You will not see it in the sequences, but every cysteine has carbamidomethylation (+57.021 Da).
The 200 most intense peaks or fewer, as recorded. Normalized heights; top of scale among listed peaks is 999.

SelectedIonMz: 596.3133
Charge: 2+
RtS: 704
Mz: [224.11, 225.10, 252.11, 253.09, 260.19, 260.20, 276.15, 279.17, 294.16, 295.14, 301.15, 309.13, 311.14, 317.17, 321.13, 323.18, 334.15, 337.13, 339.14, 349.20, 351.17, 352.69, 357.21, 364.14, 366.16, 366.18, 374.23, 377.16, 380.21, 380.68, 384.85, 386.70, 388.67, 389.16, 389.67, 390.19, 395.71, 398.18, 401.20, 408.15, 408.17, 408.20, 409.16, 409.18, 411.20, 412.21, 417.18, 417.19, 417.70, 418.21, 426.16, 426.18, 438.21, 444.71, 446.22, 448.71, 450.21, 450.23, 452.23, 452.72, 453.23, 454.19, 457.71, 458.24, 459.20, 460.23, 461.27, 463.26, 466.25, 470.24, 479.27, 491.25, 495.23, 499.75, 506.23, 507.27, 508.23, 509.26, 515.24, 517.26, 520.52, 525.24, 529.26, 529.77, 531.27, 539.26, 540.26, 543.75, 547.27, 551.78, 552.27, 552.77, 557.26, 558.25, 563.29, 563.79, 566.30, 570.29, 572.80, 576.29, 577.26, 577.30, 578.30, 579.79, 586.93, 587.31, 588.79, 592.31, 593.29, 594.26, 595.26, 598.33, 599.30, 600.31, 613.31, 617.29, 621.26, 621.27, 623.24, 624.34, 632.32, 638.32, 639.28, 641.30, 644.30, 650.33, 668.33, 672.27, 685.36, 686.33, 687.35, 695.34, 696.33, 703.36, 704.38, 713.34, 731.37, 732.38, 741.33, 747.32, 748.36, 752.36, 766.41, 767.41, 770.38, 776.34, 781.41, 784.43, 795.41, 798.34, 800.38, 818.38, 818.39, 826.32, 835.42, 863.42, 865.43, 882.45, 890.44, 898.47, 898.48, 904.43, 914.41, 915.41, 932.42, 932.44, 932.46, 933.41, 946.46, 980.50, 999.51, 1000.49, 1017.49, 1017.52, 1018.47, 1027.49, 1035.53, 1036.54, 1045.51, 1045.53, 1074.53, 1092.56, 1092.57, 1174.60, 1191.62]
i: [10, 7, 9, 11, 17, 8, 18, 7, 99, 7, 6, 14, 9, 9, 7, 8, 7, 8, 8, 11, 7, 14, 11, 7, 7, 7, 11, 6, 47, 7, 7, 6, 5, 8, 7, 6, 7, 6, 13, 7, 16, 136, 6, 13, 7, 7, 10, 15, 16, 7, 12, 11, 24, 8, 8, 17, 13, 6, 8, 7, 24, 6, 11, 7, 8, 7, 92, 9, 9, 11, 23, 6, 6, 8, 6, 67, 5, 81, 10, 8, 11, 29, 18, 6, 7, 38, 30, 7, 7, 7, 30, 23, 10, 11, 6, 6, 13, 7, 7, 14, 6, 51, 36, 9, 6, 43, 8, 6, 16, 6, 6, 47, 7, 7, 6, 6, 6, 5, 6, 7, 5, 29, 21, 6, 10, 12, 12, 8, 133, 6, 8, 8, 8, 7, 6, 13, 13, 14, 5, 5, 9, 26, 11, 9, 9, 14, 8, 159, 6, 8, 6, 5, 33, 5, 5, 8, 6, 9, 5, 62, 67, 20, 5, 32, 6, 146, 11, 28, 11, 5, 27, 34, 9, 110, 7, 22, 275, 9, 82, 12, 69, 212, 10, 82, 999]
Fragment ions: 260.19 (y2) | 374.23 (y3) | 461.27 (y4) | 598.33 (y5) | 685.36 (y6) | 784.43 (y7) | 898.47 (y8) | 1035.53 (y9) | 1092.56 (y10) | 294.16 (b3) | 408.20 (b4) | 507.27 (b5) | 731.37 (b7) | 366.18 (b7^2) | 818.39 (b8) | 932.44 (b9) | 1045.51 (b10) | 357.21 (y3-NH3) | 668.33 (y6-NH3) | 766.41 (y7-H2O) | 1017.52 (y9-H2O) | 509.26 (y9-H2O^2) | 1074.53 (y10-H2O) | 276.15 (b3-H2O) | 390.19 (b4-H2O) | 576.29 (b6-H2O) | 577.26 (b6-NH3) | 713.34 (b7-H2O) | 800.38 (b8-H2O) | 914.41 (b9-H2O) | 915.41 (b9-NH3) | 457.71 (b9-H2O^2) | 1027.49 (b10-H2O) | 380.21 (a4) | 479.27 (a5) | 703.36 (a7) | 904.43 (a9) | 587.31 (precursor-H2O^2) | 1191.62 (precursor) | 224.11 (internal HN-CO) | 225.10 (internal SH) | 252.11 (internal HN) | 321.13 (internal HSN-H2O) | 339.14 (internal HSN) | 438.21 (internal HNVS) | 767.41 (y7-H2O isotope) | 1036.54 (y9 isotope)
Candidate: VGHNVSHSNIK
Conf.: 99%
Mods: none; Molecular formula: C50H82N18O16; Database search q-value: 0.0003; Protein match: Large ribosomal subunit protein bL28 (rpmB, B8H0R5); Protein positions: 14-24; Taxon: Caulobacter vibrioides; Neutral mass: 1190.612 Da; Cleavage: one end was not made by the enzyme

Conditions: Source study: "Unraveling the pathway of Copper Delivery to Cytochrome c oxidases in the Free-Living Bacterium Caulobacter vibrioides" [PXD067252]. The analysed material came from Caulobacter vibrioides NA1000. Proteolytic enzyme: trypsin. Instrument for these spectra: timsTOF Pro.